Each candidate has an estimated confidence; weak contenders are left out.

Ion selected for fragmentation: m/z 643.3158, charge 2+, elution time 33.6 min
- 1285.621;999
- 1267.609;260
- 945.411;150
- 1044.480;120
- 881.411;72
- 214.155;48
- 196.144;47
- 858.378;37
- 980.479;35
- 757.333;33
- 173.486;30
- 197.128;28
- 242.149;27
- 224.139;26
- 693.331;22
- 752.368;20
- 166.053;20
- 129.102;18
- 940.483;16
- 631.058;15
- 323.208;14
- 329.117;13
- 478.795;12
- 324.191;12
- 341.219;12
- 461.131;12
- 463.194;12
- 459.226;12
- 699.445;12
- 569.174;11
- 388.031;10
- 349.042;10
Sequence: QLVSTSNRAYM(ox)
Match probability: 0.99
Chemical formula: C53H88N16O19S; Monoisotopic mass: 1284.6132 Da; Error: +3.0 ppm; Source protein: LIM domain only protein 7 (LMO7, Q8WWI1); Location: 1549-1559; Taxon: Homo sapiens; Order not fixed by the main ion series: Q1-L2, S6-A9
Identified fragments: precursor (1285.62) | y8 (945.41) | y9 (1044.48) | y8-CH4SO (881.41) | a2 (214.16) | y7 (858.38) | y9-CH4SO (980.48) | y6 (757.33) | b2 (242.15) | b2-H2O (224.14) | y6-CH4SO (693.33) | y1 (166.05) | b9-NH3 (940.48) | b3-H2O (323.21) | y2 (329.12) | b3-NH3 (324.19) | b3 (341.22)

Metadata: Sample from Homo sapiens. Note that the peptides were measured with no protease digestion. The instrument used was Orbitrap Fusion.